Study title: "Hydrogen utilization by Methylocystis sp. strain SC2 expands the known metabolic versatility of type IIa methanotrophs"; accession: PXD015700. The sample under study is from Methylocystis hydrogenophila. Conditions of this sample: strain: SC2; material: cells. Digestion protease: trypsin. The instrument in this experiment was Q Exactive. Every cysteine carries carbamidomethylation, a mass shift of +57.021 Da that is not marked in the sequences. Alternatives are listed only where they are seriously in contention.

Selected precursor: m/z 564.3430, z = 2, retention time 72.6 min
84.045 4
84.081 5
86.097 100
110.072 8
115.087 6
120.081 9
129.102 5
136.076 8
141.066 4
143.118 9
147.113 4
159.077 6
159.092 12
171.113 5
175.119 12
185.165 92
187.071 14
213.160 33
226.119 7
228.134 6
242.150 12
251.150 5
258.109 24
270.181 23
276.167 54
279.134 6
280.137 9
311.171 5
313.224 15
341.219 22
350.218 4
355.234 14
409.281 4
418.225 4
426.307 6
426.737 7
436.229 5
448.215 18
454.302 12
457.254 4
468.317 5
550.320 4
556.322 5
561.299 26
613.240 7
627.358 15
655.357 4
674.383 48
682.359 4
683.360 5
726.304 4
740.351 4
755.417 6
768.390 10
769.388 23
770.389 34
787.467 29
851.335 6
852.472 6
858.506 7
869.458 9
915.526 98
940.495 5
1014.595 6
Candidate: LVGAILIGDTR
Probability: 99%
Elemental formula: C50H90N14O15; Precursor error: +0.4 ppm; Share of listed intensity explained: 67%; Backbone bonds with an ion: 9 of 10; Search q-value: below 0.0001; Observed mass: 1126.671 Da; Order not fixed by the main ion series: G8-D9
Peak annotations: 86.097 is Imm-L/I, 143.118 is IG-28 internal, 171.113 is IG internal, 175.119 is y_1, 185.165 is a_2, 213.160 is b_2, 228.134 is VGA internal, 242.150 is GAI internal, 270.181 is b_3, 276.167 is y_2, 313.224 is a_4, 341.219 is b_4, 355.234 is GAIL internal, 426.307 is a_5, 448.215 is y_4, 454.302 is b_5, 561.299 is y_5, 674.383 is y_6, 787.467 is y_7, 858.506 is y_8, 915.526 is y_9, 1014.595 is y_10
Probably co-isolated: IHVFSAWPQAVANPR, 3+, precursor 564.97. Ions: 251.150 is b_2, 350.218 is b_3, 457.254 is y_4, 556.322 is y_5, 627.358 is y_6, 655.357 is b_6, 755.417 is y_7, 852.472 is y_8